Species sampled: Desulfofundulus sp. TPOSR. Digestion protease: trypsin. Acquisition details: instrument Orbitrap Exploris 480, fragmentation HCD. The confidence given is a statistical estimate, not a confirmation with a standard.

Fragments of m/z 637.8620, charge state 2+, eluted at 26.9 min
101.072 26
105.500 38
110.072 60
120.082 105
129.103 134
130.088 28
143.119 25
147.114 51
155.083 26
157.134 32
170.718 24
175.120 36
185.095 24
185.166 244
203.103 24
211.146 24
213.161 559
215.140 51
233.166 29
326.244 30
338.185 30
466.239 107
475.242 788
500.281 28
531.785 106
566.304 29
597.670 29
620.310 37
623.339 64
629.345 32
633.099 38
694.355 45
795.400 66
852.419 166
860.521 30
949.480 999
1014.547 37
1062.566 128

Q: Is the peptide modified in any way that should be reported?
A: No reportable modification.

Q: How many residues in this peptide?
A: The peptide is 11 residues long.

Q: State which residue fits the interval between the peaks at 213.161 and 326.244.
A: A gap of 113.083 fits leucine or isoleucine (L/I), residue mass 113.084.

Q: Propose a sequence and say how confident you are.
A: IVIPGTQEVYR
P(correct): 99%

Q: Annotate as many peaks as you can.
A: Imm-Q (101.07), internal PG (155.08), y1+ (175.12), a2+ (185.17), internal IP (211.15), b2+ (213.16), b3+ (326.24), y2+ (338.19), y8-H2O++ (466.24), y8++ (475.24), y9++ (531.79), y4+ (566.30), prec-NH3++ (629.35), y5+ (694.36), y6+ (795.40), y7+ (852.42), y8+ (949.48), y9+ (1062.57)

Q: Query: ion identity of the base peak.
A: m/z 949.480, ion y8+, the last 8 residues (PGTQEVYR), charge 1+.

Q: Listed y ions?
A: y1, y2, y4, y5, y6, y7, y8 and y9.

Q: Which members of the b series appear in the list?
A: b2 and b3.